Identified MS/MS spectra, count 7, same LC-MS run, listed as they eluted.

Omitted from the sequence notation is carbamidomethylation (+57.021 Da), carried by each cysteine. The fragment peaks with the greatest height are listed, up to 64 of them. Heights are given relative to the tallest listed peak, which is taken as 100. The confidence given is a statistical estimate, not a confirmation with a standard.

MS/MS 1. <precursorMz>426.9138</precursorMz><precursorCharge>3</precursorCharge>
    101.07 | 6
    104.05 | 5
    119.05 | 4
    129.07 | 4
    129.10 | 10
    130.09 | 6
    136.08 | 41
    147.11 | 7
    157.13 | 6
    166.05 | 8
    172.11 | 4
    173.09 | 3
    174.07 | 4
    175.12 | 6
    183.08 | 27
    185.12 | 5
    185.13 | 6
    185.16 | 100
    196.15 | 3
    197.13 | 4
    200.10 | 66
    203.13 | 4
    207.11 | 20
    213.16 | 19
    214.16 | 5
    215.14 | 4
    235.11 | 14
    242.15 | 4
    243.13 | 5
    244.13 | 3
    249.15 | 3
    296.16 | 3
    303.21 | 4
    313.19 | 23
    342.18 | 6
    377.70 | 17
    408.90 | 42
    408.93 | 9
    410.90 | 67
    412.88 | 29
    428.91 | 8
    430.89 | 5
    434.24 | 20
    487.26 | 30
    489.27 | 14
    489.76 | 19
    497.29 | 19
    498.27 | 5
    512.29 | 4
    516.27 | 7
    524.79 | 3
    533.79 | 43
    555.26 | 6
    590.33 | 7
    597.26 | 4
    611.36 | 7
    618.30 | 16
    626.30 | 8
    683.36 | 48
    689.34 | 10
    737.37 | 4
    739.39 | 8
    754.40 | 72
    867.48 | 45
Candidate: VIAQIAGEGHRK
Probability correct: 99%
Precursor error: -0.7 ppm; Neutral mass: 1277.720 Da; Order not fixed by the main ion series: G7-E8, G9-H10
Identified fragments:
    101.07 | 6 "immonium Q"
    104.05 | 5 "unknown"
    119.05 | 4 "unknown"
    129.07 | 4 "internal-AG"
    129.10 | 10 "y(1)-H2O"
    130.09 | 6 "y(1)-NH3"
    136.08 | 41 "unknown"
    147.11 | 7 "y(1)"
    157.13 | 6 "internal-IA-CO"
    166.05 | 8 "unknown"
    172.11 | 4 "internal-AQ-CO"
    173.09 | 3 "unknown"
    174.07 | 4 "unknown"
    175.12 | 6 "unknown"
    183.08 | 27 "unknown"
    185.12 | 5 "unknown"
    185.13 | 6 "internal-IA"
    185.16 | 100 "a(2)"
    196.15 | 3 "unknown"
    197.13 | 4 "unknown"
    200.10 | 66 "internal-AQ"
    203.13 | 4 "unknown"
    207.11 | 20 "unknown"
    213.16 | 19 "b(2)"
    214.16 | 5 "internal-QI-CO"
    215.14 | 4 "unknown"
    235.11 | 14 "unknown"
    242.15 | 4 "internal-QI"
    243.13 | 5 "unknown"
    244.13 | 3 "unknown"
    249.15 | 3 "y(4)++"
    296.16 | 3 "unknown"
    303.21 | 4 "y(2)"
    313.19 | 23 "internal-IAQ"
    342.18 | 6 "y(6)++"
    377.70 | 17 "y(7)++"
    408.90 | 42 "unknown"
    408.93 | 9 "unknown"
    410.90 | 67 "unknown"
    412.88 | 29 "unknown"
    428.91 | 8 "unknown"
    430.89 | 5 "unknown"
    434.24 | 20 "y(8)++"
    487.26 | 30 "unknown"
    489.27 | 14 "y(9)-H2O++"
    489.76 | 19 "y(9)-NH3++"
    497.29 | 19 "y(4)"
    498.27 | 5 "y(9)++"
    512.29 | 4 "unknown"
    516.27 | 7 "unknown"
    524.79 | 3 "y(10)-H2O++"
    533.79 | 43 "y(10)++"
    555.26 | 6 "unknown"
    590.33 | 7 "y(11)++"
    597.26 | 4 "unknown"
    611.36 | 7 "unknown"
    618.30 | 16 "unknown"
    626.30 | 8 "unknown"
    683.36 | 48 "y(6)"
    689.34 | 10 "unknown"
    737.37 | 4 "y(7)-NH3"
    739.39 | 8 "unknown"
    754.40 | 72 "y(7)"
    867.48 | 45 "y(8)"

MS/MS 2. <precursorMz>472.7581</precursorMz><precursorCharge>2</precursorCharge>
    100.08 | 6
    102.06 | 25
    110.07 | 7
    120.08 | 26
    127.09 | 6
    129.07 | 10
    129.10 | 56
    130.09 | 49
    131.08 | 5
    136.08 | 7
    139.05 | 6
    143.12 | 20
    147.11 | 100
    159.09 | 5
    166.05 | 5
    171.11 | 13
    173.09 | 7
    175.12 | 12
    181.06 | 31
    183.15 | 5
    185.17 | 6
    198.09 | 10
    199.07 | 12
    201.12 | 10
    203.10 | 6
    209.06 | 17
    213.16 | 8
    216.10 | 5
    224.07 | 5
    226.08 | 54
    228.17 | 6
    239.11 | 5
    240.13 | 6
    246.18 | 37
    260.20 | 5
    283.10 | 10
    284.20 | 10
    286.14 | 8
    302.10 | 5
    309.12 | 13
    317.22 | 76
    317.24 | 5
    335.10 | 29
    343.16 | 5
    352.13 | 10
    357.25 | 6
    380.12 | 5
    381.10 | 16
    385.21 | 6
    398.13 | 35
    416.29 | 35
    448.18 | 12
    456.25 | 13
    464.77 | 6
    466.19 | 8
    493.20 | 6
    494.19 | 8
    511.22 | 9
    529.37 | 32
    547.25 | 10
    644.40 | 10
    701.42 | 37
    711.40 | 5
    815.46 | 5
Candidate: ENGDLVAVK
Probability correct: 99%
Precursor error: +4.4 ppm; Neutral mass: 943.502 Da; Order not fixed by the main ion series: none
Identified fragments:
    100.08 | 6 "unknown"
    102.06 | 25 "a(1)"
    110.07 | 7 "unknown"
    120.08 | 26 "unknown"
    127.09 | 6 "unknown"
    129.07 | 10 "unknown"
    129.10 | 56 "y(1)-H2O"
    130.09 | 49 "y(1)-NH3"
    131.08 | 5 "unknown"
    136.08 | 7 "unknown"
    139.05 | 6 "unknown"
    143.12 | 20 "internal-VA-CO"
    147.11 | 100 "y(1)"
    159.09 | 5 "unknown"
    166.05 | 5 "unknown"
    171.11 | 13 "internal-VA"
    173.09 | 7 "unknown"
    175.12 | 12 "unknown"
    181.06 | 31 "unknown"
    183.15 | 5 "unknown"
    185.17 | 6 "internal-LV-CO"
    198.09 | 10 "unknown"
    199.07 | 12 "unknown"
    201.12 | 10 "unknown"
    203.10 | 6 "unknown"
    209.06 | 17 "unknown"
    213.16 | 8 "internal-LV"
    216.10 | 5 "a(2)"
    224.07 | 5 "unknown"
    226.08 | 54 "b(2)-H2O"
    228.17 | 6 "y(2)-H2O"
    239.11 | 5 "unknown"
    240.13 | 6 "unknown"
    246.18 | 37 "y(2)"
    260.20 | 5 "unknown"
    283.10 | 10 "b(3)-H2O"
    284.20 | 10 "internal-LVA"
    286.14 | 8 "internal-GDL"
    302.10 | 5 "unknown"
    309.12 | 13 "unknown"
    317.22 | 76 "y(3)"
    317.24 | 5 "unknown"
    335.10 | 29 "unknown"
    343.16 | 5 "unknown"
    352.13 | 10 "unknown"
    357.25 | 6 "unknown"
    380.12 | 5 "unknown"
    381.10 | 16 "unknown"
    385.21 | 6 "internal-GDLV"
    398.13 | 35 "b(4)-H2O"
    416.29 | 35 "y(4)"
    448.18 | 12 "unknown"
    456.25 | 13 "unknown"
    464.77 | 6 "unknown"
    466.19 | 8 "unknown"
    493.20 | 6 "unknown"
    494.19 | 8 "unknown"
    511.22 | 9 "b(5)-H2O"
    529.37 | 32 "y(5)"
    547.25 | 10 "unknown"
    644.40 | 10 "y(6)"
    701.42 | 37 "y(7)"
    711.40 | 5 "unknown"
    815.46 | 5 "y(8)"

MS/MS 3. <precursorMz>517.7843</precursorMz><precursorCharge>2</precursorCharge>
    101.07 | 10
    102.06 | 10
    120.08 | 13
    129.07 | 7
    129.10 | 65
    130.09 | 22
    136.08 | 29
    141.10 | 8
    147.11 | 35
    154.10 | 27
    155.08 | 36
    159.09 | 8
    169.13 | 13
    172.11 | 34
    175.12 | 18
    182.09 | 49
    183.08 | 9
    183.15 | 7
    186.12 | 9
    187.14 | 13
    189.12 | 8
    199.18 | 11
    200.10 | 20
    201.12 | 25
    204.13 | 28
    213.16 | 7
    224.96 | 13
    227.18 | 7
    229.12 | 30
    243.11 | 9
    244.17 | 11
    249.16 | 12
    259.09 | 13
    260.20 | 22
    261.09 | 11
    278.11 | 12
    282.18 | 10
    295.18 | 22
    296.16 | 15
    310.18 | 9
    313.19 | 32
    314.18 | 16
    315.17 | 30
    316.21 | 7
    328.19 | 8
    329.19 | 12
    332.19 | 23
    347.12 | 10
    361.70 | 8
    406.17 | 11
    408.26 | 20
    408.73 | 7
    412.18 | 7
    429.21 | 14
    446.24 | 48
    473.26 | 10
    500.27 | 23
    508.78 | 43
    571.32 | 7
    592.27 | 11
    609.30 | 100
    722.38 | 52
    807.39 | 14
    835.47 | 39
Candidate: QALLYNQGK
Probability correct: 99%
Precursor error: -1.5 ppm; Neutral mass: 1033.554 Da; Order not fixed by the main ion series: Q1-A2
Identified fragments:
    101.07 | 10 "a(1)"
    102.06 | 10 "unknown"
    120.08 | 13 "unknown"
    129.07 | 7 "unknown"
    129.10 | 65 "y(1)-H2O"
    130.09 | 22 "y(1)-NH3"
    136.08 | 29 "immonium Y"
    141.10 | 8 "unknown"
    147.11 | 35 "y(1)"
    154.10 | 27 "unknown"
    155.08 | 36 "unknown"
    159.09 | 8 "unknown"
    169.13 | 13 "unknown"
    172.11 | 34 "a(2)"
    175.12 | 18 "unknown"
    182.09 | 49 "b(2)-H2O"
    183.08 | 9 "b(2)-NH3"
    183.15 | 7 "unknown"
    186.12 | 9 "y(2)-H2O"
    187.14 | 13 "unknown"
    189.12 | 8 "unknown"
    199.18 | 11 "internal-LL-CO"
    200.10 | 20 "b(2)"
    201.12 | 25 "unknown"
    204.13 | 28 "y(2)"
    213.16 | 7 "unknown"
    224.96 | 13 "unknown"
    227.18 | 7 "internal-LL"
    229.12 | 30 "unknown"
    243.11 | 9 "internal-NQ"
    244.17 | 11 "unknown"
    249.16 | 12 "unknown"
    259.09 | 13 "unknown"
    260.20 | 22 "unknown"
    261.09 | 11 "unknown"
    278.11 | 12 "internal-YN"
    282.18 | 10 "unknown"
    295.18 | 22 "b(3)-H2O"
    296.16 | 15 "b(3)-NH3"
    310.18 | 9 "unknown"
    313.19 | 32 "b(3)"
    314.18 | 16 "y(3)-H2O"
    315.17 | 30 "y(3)-NH3"
    316.21 | 7 "unknown"
    328.19 | 8 "unknown"
    329.19 | 12 "unknown"
    332.19 | 23 "y(3)"
    347.12 | 10 "unknown"
    361.70 | 8 "y(6)++"
    406.17 | 11 "internal-YNQ"
    408.26 | 20 "b(4)-H2O"
    408.73 | 7 "unknown"
    412.18 | 7 "unknown"
    429.21 | 14 "y(4)-NH3"
    446.24 | 48 "y(4)"
    473.26 | 10 "unknown"
    500.27 | 23 "unknown"
    508.78 | 43 "precursor-H2O++"
    571.32 | 7 "b(5)-H2O"
    592.27 | 11 "y(5)-NH3"
    609.30 | 100 "y(5)"
    722.38 | 52 "y(6)"
    807.39 | 14 "unknown"
    835.47 | 39 "y(7)"

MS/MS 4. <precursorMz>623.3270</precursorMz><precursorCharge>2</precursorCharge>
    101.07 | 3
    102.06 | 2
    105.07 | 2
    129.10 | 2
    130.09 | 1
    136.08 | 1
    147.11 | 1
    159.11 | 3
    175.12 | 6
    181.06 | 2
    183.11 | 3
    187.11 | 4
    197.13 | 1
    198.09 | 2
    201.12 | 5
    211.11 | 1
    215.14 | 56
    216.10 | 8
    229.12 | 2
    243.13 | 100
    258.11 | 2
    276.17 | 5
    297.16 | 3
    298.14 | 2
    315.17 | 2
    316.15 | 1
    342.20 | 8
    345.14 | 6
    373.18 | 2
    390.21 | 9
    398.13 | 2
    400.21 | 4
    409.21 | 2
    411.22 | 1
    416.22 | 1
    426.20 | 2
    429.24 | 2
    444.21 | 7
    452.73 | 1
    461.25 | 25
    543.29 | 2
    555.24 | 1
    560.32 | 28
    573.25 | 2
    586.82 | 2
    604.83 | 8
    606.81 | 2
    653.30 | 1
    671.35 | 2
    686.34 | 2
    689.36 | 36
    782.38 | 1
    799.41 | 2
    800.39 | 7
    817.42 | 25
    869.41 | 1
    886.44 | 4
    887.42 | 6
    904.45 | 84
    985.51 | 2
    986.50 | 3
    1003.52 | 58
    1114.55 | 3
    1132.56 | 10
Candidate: IEVSQEVANTR
Probability correct: 99%
Precursor error: +2.7 ppm; Neutral mass: 1244.639 Da; Order not fixed by the main ion series: none
Identified fragments:
    101.07 | 3 "immonium Q"
    102.06 | 2 "immonium E"
    105.07 | 2 "unknown"
    129.10 | 2 "unknown"
    130.09 | 1 "unknown"
    136.08 | 1 "unknown"
    147.11 | 1 "unknown"
    159.11 | 3 "internal-VS-CO"
    175.12 | 6 "y(1)"
    181.06 | 2 "unknown"
    183.11 | 3 "unknown"
    187.11 | 4 "internal-VS"
    197.13 | 1 "unknown"
    198.09 | 2 "internal-SQ-H2O"
    201.12 | 5 "internal-EV-CO"
    211.11 | 1 "internal-EV-H2O"
    215.14 | 56 "a(2)"
    216.10 | 8 "internal-SQ"
    229.12 | 2 "internal-EV"
    243.13 | 100 "b(2)"
    258.11 | 2 "internal-QE"
    276.17 | 5 "y(2)"
    297.16 | 3 "internal-VSQ-H2O"
    298.14 | 2 "internal-EVS-H2O"
    315.17 | 2 "internal-VSQ"
    316.15 | 1 "internal-EVS"
    342.20 | 8 "b(3)"
    345.14 | 6 "internal-SQE"
    373.18 | 2 "y(3)-NH3"
    390.21 | 9 "y(3)"
    398.13 | 2 "unknown"
    400.21 | 4 "y(7)-H2O++"
    409.21 | 2 "y(7)++"
    411.22 | 1 "b(4)-H2O"
    416.22 | 1 "unknown"
    426.20 | 2 "unknown"
    429.24 | 2 "b(4)"
    444.21 | 7 "internal-EVSQ"
    452.73 | 1 "y(8)++"
    461.25 | 25 "y(4)"
    543.29 | 2 "y(5)-NH3"
    555.24 | 1 "unknown"
    560.32 | 28 "y(5)"
    573.25 | 2 "unknown"
    586.82 | 2 "unknown"
    604.83 | 8 "unknown"
    606.81 | 2 "unknown"
    653.30 | 1 "unknown"
    671.35 | 2 "y(6)-H2O"
    686.34 | 2 "b(6)"
    689.36 | 36 "y(6)"
    782.38 | 1 "unknown"
    799.41 | 2 "y(7)-H2O"
    800.39 | 7 "y(7)-NH3"
    817.42 | 25 "y(7)"
    869.41 | 1 "unknown"
    886.44 | 4 "y(8)-H2O"
    887.42 | 6 "y(8)-NH3"
    904.45 | 84 "y(8)"
    985.51 | 2 "y(9)-H2O"
    986.50 | 3 "y(9)-NH3"
    1003.52 | 58 "y(9)"
    1114.55 | 3 "y(10)-H2O"
    1132.56 | 10 "y(10)"

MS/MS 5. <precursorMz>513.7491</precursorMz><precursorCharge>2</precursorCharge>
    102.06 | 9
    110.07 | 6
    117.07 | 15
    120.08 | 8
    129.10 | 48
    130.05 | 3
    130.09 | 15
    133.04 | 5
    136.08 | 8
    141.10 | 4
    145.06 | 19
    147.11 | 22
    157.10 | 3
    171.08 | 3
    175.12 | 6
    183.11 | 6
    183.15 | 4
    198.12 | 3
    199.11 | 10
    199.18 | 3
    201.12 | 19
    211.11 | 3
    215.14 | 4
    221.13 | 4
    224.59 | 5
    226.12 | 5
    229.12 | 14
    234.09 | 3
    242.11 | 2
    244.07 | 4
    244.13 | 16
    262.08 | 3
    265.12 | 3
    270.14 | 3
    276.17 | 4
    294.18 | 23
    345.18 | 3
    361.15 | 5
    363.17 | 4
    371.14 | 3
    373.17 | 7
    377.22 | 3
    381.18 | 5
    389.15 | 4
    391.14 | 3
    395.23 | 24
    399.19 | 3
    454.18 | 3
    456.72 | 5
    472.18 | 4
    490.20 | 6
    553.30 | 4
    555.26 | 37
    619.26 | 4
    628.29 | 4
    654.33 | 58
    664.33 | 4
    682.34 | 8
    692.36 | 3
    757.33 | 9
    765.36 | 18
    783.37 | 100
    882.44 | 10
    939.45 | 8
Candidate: SGVEVCTFK
Probability correct: 99%
Precursor error: -1.5 ppm; Neutral mass: 1025.484 Da; Order not fixed by the main ion series: none
Identified fragments:
    102.06 | 9 "immonium E"
    110.07 | 6 "unknown"
    117.07 | 15 "a(2)"
    120.08 | 8 "immonium F"
    129.10 | 48 "y(1)-H2O"
    130.05 | 3 "unknown"
    130.09 | 15 "y(1)-NH3"
    133.04 | 5 "immonium C(cam)"
    136.08 | 8 "unknown"
    141.10 | 4 "unknown"
    145.06 | 19 "b(2)"
    147.11 | 22 "y(1)"
    157.10 | 3 "internal-GV"
    171.08 | 3 "unknown"
    175.12 | 6 "unknown"
    183.11 | 6 "unknown"
    183.15 | 4 "unknown"
    198.12 | 3 "unknown"
    199.11 | 10 "unknown"
    199.18 | 3 "unknown"
    201.12 | 19 "internal-VE-CO"
    211.11 | 3 "internal-VE-H2O"
    215.14 | 4 "unknown"
    221.13 | 4 "unknown"
    224.59 | 5 "unknown"
    226.12 | 5 "b(3)-H2O"
    229.12 | 14 "internal-VE"
    234.09 | 3 "internal-CT-CO"
    242.11 | 2 "unknown"
    244.07 | 4 "internal-CT-H2O"
    244.13 | 16 "b(3)"
    262.08 | 3 "internal-CT"
    265.12 | 3 "unknown"
    270.14 | 3 "unknown"
    276.17 | 4 "y(2)-H2O"
    294.18 | 23 "y(2)"
    345.18 | 3 "a(4)"
    361.15 | 5 "internal-VCT"
    363.17 | 4 "unknown"
    371.14 | 3 "internal-EVC-H2O"
    373.17 | 7 "b(4)"
    377.22 | 3 "y(3)-H2O"
    381.18 | 5 "unknown"
    389.15 | 4 "internal-EVC"
    391.14 | 3 "unknown"
    395.23 | 24 "y(3)"
    399.19 | 3 "unknown"
    454.18 | 3 "unknown"
    456.72 | 5 "unknown"
    472.18 | 4 "unknown"
    490.20 | 6 "internal-EVCT"
    553.30 | 4 "unknown"
    555.26 | 37 "y(4)"
    619.26 | 4 "unknown"
    628.29 | 4 "unknown"
    654.33 | 58 "y(5)"
    664.33 | 4 "unknown"
    682.34 | 8 "unknown"
    692.36 | 3 "unknown"
    757.33 | 9 "unknown"
    765.36 | 18 "y(6)-H2O"
    783.37 | 100 "y(6)"
    882.44 | 10 "y(7)"
    939.45 | 8 "y(8)"

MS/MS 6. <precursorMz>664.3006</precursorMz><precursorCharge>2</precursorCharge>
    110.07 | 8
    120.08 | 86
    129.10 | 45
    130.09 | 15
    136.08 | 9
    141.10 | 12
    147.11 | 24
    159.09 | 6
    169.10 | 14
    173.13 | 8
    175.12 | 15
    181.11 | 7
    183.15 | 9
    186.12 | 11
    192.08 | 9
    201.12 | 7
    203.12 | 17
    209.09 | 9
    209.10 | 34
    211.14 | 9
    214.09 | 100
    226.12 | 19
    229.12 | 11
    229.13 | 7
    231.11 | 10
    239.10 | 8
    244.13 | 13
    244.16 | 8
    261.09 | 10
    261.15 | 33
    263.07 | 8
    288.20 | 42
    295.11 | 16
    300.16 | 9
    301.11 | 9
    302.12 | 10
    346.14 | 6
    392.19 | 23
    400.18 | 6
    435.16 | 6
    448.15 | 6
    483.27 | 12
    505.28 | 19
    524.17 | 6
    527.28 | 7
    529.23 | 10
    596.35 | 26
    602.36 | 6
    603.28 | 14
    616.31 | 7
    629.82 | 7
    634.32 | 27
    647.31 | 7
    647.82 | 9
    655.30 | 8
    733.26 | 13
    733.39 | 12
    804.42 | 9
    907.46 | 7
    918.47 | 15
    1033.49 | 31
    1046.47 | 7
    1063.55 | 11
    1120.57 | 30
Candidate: FM[+15.9949]DNAVELMNK
Probability correct: 90%
Precursor error: -6.1 ppm; Neutral mass: 1326.587 Da; Order not fixed by the main ion series: F1-M2
Identified fragments:
    110.07 | 8 "unknown"
    120.08 | 86 "immonium F"
    129.10 | 45 "y(1)-H2O"
    130.09 | 15 "y(1)-NH3"
    136.08 | 9 "unknown"
    141.10 | 12 "unknown"
    147.11 | 24 "y(1)"
    159.09 | 6 "unknown"
    169.10 | 14 "unknown"
    173.13 | 8 "unknown"
    175.12 | 15 "unknown"
    181.11 | 7 "unknown"
    183.15 | 9 "unknown"
    186.12 | 11 "unknown"
    192.08 | 9 "unknown"
    201.12 | 7 "unknown"
    203.12 | 17 "unknown"
    209.09 | 9 "unknown"
    209.10 | 34 "unknown"
    211.14 | 9 "unknown"
    214.09 | 100 "unknown"
    226.12 | 19 "unknown"
    229.12 | 11 "unknown"
    229.13 | 7 "unknown"
    231.11 | 10 "b(2)-CH4SO"
    239.10 | 8 "unknown"
    244.13 | 13 "y(2)-NH3"
    244.16 | 8 "unknown"
    261.09 | 10 "unknown"
    261.15 | 33 "y(2)"
    263.07 | 8 "unknown"
    288.20 | 42 "unknown"
    295.11 | 16 "b(2)"
    300.16 | 9 "internal-AVE"
    301.11 | 9 "internal-DNA"
    302.12 | 10 "unknown"
    346.14 | 6 "b(3)-CH4SO"
    392.19 | 23 "y(3)"
    400.18 | 6 "internal-DNAV"
    435.16 | 6 "unknown"
    448.15 | 6 "internal-M[+15.9949]DNA"
    483.27 | 12 "unknown"
    505.28 | 19 "y(4)"
    524.17 | 6 "b(4)"
    527.28 | 7 "unknown"
    529.23 | 10 "unknown"
    596.35 | 26 "unknown"
    602.36 | 6 "unknown"
    603.28 | 14 "unknown"
    616.31 | 7 "y(5)-H2O"
    629.82 | 7 "unknown"
    634.32 | 27 "y(5)"
    647.31 | 7 "unknown"
    647.82 | 9 "unknown"
    655.30 | 8 "precursor-H2O++"
    733.26 | 13 "unknown"
    733.39 | 12 "y(6)"
    804.42 | 9 "y(7)"
    907.46 | 7 "unknown"
    918.47 | 15 "y(8)"
    1033.49 | 31 "y(9)"
    1046.47 | 7 "unknown"
    1063.55 | 11 "unknown"
    1120.57 | 30 "unknown"

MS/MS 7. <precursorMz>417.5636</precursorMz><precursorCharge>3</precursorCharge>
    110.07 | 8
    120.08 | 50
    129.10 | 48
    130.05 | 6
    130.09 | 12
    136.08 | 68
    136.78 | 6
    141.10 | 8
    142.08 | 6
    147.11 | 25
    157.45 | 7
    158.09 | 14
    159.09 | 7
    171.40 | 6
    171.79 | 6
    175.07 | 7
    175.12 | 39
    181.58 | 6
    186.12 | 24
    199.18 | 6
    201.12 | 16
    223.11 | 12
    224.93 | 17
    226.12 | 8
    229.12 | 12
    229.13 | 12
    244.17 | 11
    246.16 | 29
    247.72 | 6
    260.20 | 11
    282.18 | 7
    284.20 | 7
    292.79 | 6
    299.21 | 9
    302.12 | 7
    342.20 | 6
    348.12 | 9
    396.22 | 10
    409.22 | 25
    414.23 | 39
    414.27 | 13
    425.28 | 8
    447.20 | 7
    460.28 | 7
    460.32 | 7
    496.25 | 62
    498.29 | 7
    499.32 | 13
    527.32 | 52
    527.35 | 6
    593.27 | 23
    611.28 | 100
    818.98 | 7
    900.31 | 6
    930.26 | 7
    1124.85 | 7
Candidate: GKIDLIDSYAR
Probability correct: 99%
Precursor error: +1.9 ppm; Neutral mass: 1249.669 Da; Order not fixed by the main ion series: G1-K2
Identified fragments:
    110.07 | 8 "unknown"
    120.08 | 50 "unknown"
    129.10 | 48 "unknown"
    130.05 | 6 "unknown"
    130.09 | 12 "unknown"
    136.08 | 68 "immonium Y"
    136.78 | 6 "unknown"
    141.10 | 8 "b(3)-H2O++"
    142.08 | 6 "unknown"
    147.11 | 25 "unknown"
    157.45 | 7 "unknown"
    158.09 | 14 "y(1)-NH3"
    159.09 | 7 "unknown"
    171.40 | 6 "unknown"
    171.79 | 6 "unknown"
    175.07 | 7 "unknown"
    175.12 | 39 "y(1)"
    181.58 | 6 "unknown"
    186.12 | 24 "b(2)"
    199.18 | 6 "unknown"
    201.12 | 16 "internal-ID-CO"
    223.11 | 12 "unknown"
    224.93 | 17 "unknown"
    226.12 | 8 "unknown"
    229.12 | 12 "internal-ID"
    229.13 | 12 "y(2)-NH3"
    244.17 | 11 "unknown"
    246.16 | 29 "y(2)"
    247.72 | 6 "unknown"
    260.20 | 11 "unknown"
    282.18 | 7 "b(3)-NH3"
    284.20 | 7 "unknown"
    292.79 | 6 "unknown"
    299.21 | 9 "b(3)"
    302.12 | 7 "unknown"
    342.20 | 6 "internal-IDL"
    348.12 | 9 "unknown"
    396.22 | 10 "b(4)-H2O"
    409.22 | 25 "y(3)"
    414.23 | 39 "b(4)"
    414.27 | 13 "unknown"
    425.28 | 8 "unknown"
    447.20 | 7 "unknown"
    460.28 | 7 "unknown"
    460.32 | 7 "unknown"
    496.25 | 62 "y(4)"
    498.29 | 7 "unknown"
    499.32 | 13 "a(5)"
    527.32 | 52 "b(5)"
    527.35 | 6 "unknown"
    593.27 | 23 "y(5)-H2O"
    611.28 | 100 "y(5)"
    818.98 | 7 "unknown"
    900.31 | 6 "unknown"
    930.26 | 7 "unknown"
    1124.85 | 7 "unknown"

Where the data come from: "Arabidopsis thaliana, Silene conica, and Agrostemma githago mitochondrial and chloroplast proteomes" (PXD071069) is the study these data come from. The study asks how loss of mitochondrial tRNA and ribosomal protein genes has reshaped the mitochondrial translation machinery, by comparing proteomes of purified mitochondria, purified chloroplasts and total leaf tissue across flowering plants with different mitochondrial gene content. Two biological replicates were taken per species and sample type. This subset holds the Arabidopsis thaliana purified chloroplast replicates. The digestion used trypsin. Fragmentation by HCD; spectra measured on Q Exactive HF.